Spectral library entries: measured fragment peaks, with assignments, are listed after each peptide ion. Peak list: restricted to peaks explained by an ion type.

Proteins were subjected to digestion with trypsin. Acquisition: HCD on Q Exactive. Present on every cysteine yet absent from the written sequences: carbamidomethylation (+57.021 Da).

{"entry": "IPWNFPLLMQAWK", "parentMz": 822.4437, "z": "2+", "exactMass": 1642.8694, "mzs": [1434.739, 1433.741, 1247.661, 1240.655, 1133.622, 986.549, 889.497, 776.412, 765.899, 757.386, 663.329, 658.336, 654.365, 630.340, 545.251, 532.288, 511.266, 448.196, 404.230, 398.183, 397.224, 333.192, 301.130, 284.139, 256.145, 211.144, 183.149, 159.092, 147.113, 130.086, 129.102, 120.081], "intensities": [213, 165, 452, 35, 291, 999, 49, 103, 341, 53, 122, 148, 51, 118, 270, 146, 91, 45, 87, 449, 105, 187, 144, 414, 304, 286, 410, 656, 213, 57, 116, 164], "annotation": ["y11 isotope", "y11", "y10", "b10", "y9", "y8", "y7", "y6", "y12^2+", "y12-17^2+", "y5", "b5", "int PLLMQA", "a5", "int PWNF", "y4", "b4", "int WNF", "y3", "int PWN", "b3", "y2", "int WN", "int PW", "int PW-28", "b2", "a2", "imm. W", "y1", "y1-17", "y1-18", "imm. F"]}
Est. probability: 0.99